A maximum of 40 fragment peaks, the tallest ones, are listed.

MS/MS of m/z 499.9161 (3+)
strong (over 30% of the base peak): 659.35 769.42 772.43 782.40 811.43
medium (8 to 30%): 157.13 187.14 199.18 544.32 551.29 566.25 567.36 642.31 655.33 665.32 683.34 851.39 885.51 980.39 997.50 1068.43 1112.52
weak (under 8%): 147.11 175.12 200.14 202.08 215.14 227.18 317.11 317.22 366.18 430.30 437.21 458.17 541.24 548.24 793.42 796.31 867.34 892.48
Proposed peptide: AISNDWEDHLAVK (firm, 99%)
Modifications: none; Chemical formula: C66H100N18O22; Calculated mass: 1496.7260 Da; Explained intensity: 27%; Source protein: Histidine kinase/HSP90-like ATPase domain-containing protein (PPAR00522_LOCUS4329, A0A7S0YC02); Neutral mass: 1496.726 Da; Order not shown by the fragments: A1-N4, E7-D8, A11-V12
Identified fragments: y1 147.11 | a2 157.13 | SND internal 317.11 | y3 317.22 | y4 430.30 | DHLA internal 437.21 | y9-NH3++ 548.24 | y5 567.36 | y7-H2O 793.42 | y7 811.43 | y8 997.50 | b9 1068.43 | y9 1112.52

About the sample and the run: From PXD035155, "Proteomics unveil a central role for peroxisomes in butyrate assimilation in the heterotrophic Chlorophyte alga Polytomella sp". The material is from Polytomella sp. SAG 198.80. The protease here was trypsin. Spectra from Q Exactive HF.